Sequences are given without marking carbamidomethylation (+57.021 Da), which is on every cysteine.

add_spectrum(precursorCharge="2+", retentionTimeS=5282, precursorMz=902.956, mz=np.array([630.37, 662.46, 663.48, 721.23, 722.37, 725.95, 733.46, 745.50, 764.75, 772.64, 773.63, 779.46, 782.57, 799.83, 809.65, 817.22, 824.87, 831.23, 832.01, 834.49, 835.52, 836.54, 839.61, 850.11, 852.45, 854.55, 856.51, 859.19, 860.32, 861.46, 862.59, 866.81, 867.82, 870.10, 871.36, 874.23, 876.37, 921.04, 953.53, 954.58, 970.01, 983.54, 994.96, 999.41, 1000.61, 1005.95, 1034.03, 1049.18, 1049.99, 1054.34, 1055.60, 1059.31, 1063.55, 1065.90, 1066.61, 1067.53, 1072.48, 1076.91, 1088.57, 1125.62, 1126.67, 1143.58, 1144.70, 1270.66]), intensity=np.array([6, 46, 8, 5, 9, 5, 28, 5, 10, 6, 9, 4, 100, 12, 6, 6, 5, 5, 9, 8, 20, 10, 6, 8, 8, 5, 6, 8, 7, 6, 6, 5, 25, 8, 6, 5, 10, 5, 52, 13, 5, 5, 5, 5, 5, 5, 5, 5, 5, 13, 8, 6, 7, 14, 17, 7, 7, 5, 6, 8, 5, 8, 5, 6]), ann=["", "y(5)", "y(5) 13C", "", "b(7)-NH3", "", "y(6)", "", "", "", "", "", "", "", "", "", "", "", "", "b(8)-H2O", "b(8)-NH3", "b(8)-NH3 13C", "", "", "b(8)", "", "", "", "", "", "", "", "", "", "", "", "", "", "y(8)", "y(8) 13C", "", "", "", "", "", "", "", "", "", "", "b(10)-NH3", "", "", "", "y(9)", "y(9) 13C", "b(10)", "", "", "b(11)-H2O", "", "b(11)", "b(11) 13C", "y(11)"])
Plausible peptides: {"YLNSGGFIGYAPYINR": 0.90}
Molecular formula: C85H121N21O23 | Theoretical neutral mass: 1803.8944 Da | Cleavages seen: 5 of 15 | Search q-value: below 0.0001 | Protein: Procollagen-lysine,2-oxoglutarate 5-dioxygenase 2 (PLOD2, A7MB83) | Observed mass: 1803.897 Da | Order not shown by the fragments: Y1-G5, G6-F7, G9-Y10, P12-R16

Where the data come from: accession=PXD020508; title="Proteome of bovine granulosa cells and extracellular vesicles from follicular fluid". The sample is from Bos taurus. Recorded for this sample: material: granulosa cells; setting: small antral follicles 3-6 mm; extract: SDS-PAGE 10 bands, in-gel trypsin digest. Proteolysis was carried out with trypsin. Instrument for these spectra: LTQ Orbitrap Velos. MS2 resolution: low (0.5 m/z tolerance).